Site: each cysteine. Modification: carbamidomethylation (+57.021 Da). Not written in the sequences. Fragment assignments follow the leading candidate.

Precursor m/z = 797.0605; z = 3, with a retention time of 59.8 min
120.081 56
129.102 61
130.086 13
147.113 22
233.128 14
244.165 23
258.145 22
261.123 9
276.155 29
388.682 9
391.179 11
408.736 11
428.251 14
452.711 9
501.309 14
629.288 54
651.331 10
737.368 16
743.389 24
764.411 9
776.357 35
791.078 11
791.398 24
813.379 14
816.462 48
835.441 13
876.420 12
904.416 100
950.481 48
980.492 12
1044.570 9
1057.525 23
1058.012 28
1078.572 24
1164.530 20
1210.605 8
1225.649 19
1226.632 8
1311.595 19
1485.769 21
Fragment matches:
ion	m/z
y1	147.113
y2	276.155
y3	391.179
y5	651.331
y6	764.411
y8	950.481
y9	1078.572
y10	1225.649
y12	1485.769
y12++	743.389
b5	629.288
b6	776.357
b6++	388.682
b7	904.416
b7++	452.711
b9	1164.530
b10	1311.595
b13++	813.379
b17++	1057.525
y1-H2O	129.102
y1-NH3	130.086
y2-H2O	258.145
y7-NH3	876.420
p-NH3+++	791.398
internal PY-CO	233.128
internal PY	261.123
internal KGEI	428.251
Imm-F	120.081
Top candidate: REVEDFQPYFKGEIFLDEK
Confidence in the match: secure
Molecular formula: C111H161N25O34
Mass error: -1.7 ppm
Bonds covered: 11 of 18
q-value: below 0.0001
Taxon: Mus musculus
Observed mass: 2388.160 Da
Order taken from the database: R1-D5, P8-Y9, G12-E13, F15-L16

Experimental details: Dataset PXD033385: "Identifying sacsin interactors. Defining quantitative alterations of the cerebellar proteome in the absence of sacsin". Species listed for the study: Homo sapiens and Mus musculus. The sample: strain: C57BL/6; material: cerebellum; genotype: Sacs knockout; extract: whole tissue lysate (8 M urea); method: Orbitrap Exploris 480. Enzymatic digestion was performed using trypsin. Fragmentation by HCD.